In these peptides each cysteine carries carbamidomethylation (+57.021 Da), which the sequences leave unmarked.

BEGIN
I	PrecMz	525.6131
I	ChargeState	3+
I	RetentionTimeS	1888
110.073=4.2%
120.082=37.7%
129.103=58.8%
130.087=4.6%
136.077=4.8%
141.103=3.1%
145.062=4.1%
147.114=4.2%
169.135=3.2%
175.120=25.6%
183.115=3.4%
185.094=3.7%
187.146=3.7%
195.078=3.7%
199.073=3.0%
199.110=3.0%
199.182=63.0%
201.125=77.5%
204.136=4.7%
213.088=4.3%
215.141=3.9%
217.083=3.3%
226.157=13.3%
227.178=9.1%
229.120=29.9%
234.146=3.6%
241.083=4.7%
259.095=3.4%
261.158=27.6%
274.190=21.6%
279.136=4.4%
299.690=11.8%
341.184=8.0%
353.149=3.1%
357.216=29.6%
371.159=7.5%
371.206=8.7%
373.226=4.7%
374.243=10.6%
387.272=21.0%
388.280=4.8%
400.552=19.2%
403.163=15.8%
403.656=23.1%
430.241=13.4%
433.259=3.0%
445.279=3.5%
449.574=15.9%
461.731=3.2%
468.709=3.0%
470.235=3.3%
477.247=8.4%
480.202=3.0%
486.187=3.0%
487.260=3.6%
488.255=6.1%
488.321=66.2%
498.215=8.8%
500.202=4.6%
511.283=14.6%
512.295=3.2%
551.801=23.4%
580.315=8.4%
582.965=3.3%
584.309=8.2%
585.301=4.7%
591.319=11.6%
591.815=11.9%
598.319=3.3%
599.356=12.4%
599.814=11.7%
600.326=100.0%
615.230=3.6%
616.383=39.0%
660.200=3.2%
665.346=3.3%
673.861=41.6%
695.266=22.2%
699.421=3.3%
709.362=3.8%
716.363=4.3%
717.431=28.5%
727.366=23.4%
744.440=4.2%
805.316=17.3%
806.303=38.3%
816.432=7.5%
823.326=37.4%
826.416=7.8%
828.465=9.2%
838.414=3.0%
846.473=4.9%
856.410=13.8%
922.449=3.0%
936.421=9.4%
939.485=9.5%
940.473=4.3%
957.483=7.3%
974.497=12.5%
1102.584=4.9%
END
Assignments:
* 147.114 = y1
* 204.136 = y2
* 261.158 = y3
* 374.243 = y4
* 445.279 = y5
* 744.440 = y8
* 430.241 = y9 2+
* 974.497 = y10
* 1102.584 = y11
* 551.801 = y11 2+
* 600.326 = y12 2+
* 400.552 = y12 3+
* 673.861 = y13 2+
* 449.574 = y13 3+
* 229.120 = b2
* 716.363 = b6
* 129.103 = y1-H2O
* 130.087 = y1-NH3
* 357.216 = y4-NH3
* 591.319 = y12-H2O 2+
* 591.815 = y12-NH3 2+
* 665.346 = y13-NH3 2+
* 584.309 = b5-NH3
* 201.125 = a2
* 341.184 = int PKD
* 371.206 = int KGNA
* 373.226 = int FPK
* 488.255 = int FPKD
* 120.082 = F immonium
Best match: DLFPKDDKGNAIGGK
Certainty: 0.99
Error: +4.7 ppm; Share of listed intensity explained: 44%; Bond coverage: 11 of 14; Source protein: Aldo-keto reductase family 1 member B10 (AKR1B10, O60218); Species: Homo sapiens; Measured neutral mass: 1573.817 Da

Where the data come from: The sample was prepared from Homo sapiens. Fragmented using HCD.